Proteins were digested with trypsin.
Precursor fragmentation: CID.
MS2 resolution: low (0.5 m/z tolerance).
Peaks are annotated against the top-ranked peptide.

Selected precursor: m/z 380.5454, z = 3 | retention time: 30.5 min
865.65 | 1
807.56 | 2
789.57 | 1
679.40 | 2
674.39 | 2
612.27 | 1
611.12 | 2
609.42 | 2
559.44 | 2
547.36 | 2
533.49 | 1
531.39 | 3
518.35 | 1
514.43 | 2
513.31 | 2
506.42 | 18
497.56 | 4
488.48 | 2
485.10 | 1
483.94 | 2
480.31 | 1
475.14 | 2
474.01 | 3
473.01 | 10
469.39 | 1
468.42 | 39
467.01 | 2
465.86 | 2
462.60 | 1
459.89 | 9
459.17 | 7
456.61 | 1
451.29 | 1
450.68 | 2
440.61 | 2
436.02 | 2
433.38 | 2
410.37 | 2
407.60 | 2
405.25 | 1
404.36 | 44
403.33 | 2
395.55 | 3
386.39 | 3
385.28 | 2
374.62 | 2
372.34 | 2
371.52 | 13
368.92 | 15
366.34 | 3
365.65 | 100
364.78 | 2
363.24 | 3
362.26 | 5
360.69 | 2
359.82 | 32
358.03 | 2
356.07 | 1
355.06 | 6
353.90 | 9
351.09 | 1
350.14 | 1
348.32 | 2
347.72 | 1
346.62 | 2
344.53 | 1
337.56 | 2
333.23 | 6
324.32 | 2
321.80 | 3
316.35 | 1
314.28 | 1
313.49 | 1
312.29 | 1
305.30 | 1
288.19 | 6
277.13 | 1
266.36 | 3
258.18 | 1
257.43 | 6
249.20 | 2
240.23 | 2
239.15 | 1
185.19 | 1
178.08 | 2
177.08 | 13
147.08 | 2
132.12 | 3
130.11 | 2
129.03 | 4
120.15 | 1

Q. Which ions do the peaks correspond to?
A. y1 (147.08); y3 (403.33); y4 (531.39); y4²⁺ (266.36); y6²⁺ (404.36); y7²⁺ (468.42); b2 (333.23); b4 (609.42); b5²⁺ (368.92); b7²⁺ (497.56); a1 (177.08)

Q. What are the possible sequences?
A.
#1 (+57.02)-FKFEQQKK: very likely

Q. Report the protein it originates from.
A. Translation initiation factor IF-3 (infC, A6QHL4), residues 69 to 76.

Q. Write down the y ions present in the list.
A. y1, y3, y4, y6 and y7.